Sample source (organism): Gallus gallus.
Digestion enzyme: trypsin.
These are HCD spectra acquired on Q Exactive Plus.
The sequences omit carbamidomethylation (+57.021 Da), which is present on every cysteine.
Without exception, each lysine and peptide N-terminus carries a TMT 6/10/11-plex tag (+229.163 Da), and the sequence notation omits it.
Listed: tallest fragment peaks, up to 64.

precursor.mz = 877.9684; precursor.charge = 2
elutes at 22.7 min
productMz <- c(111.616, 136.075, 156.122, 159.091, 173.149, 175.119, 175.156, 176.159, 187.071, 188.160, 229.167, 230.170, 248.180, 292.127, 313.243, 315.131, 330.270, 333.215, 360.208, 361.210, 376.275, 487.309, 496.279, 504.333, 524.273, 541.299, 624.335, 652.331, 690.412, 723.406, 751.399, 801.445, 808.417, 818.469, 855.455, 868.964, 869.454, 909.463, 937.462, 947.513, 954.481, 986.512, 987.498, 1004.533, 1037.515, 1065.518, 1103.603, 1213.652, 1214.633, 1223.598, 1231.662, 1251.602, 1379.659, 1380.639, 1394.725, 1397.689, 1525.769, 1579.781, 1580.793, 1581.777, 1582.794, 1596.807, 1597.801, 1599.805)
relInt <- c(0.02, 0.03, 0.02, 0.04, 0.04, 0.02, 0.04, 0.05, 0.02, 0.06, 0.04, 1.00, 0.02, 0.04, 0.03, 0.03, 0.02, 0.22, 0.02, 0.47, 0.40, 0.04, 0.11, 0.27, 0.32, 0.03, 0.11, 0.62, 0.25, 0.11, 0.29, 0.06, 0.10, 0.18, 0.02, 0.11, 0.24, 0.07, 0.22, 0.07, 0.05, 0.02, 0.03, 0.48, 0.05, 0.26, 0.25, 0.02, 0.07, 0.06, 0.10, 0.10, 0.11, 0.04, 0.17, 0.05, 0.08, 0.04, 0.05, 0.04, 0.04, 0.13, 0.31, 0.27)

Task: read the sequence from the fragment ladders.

The precursor at m/z 877.9684 with charge 2+ has a neutral mass of 1753.922 Da.

y ladder as read from the C-terminus, with water plus a proton (19.018) as the base:
y1 376.275: +357.257 = K(+229.16)
y2 504.333: +128.058 = Q
y3 690.412: +186.079 = W
y4 818.469: +128.057 = Q
y5 947.513: +129.044 = E
y6 1004.533: +57.020 = G
y7 1103.603: +99.070 = V
y8 1231.662: +128.059 = Q
y9 1394.725: +163.063 = Y
MH+ exceeds the last y ion by 360.20, corresponding to M with the terminal +229.16

b series, read from the N-terminus, starting from a proton (1.007):
b1 361.210: +360.203 = M with the terminal +229.16
b2 524.273: +163.063 = Y
b3 652.331: +128.058 = Q
b4 751.399: +99.068 = V
b5 808.417: +57.018 = G
b6 937.462: +129.045 = E
b7 1065.518: +128.056 = Q
b8 1251.602: +186.084 = W
b9 1379.659: +128.057 = Q
Final b -> MH+ less water: 357.26 = K(+229.16)

Result: MYQVGEQWQK, 1753.923 Da (calculated).

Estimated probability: 99%
Marked peaks: 376.275 (y1), 504.333 (y2), 690.412 (y3), 818.469 (y4), 947.513 (y5), 1004.533 (y6), 1103.603 (y7), 1231.662 (y8), 1394.725 (y9), 361.210 (b1), 524.273 (b2), 652.331 (b3), 751.399 (b4), 808.417 (b5), 937.462 (b6), 1065.518 (b7), 1251.602 (b8), 1379.659 (b9), 487.309 (y2-NH3), 801.445 (y4-NH3), 987.498 (y6-NH3), 1213.652 (y8-H2O), 1214.633 (y8-NH3), 333.215 (a1), 496.279 (a2), 624.335 (a3), 723.406 (a4), 909.463 (a6), 1223.598 (a8), 868.964 (parent-H2O++), 869.454 (parent-NH3++), 187.071 (internal GE), 292.127 (internal YQ), 315.131 (internal GEQ), 136.075 (Y immonium), 159.091 (W immonium), 230.170 (whole tag)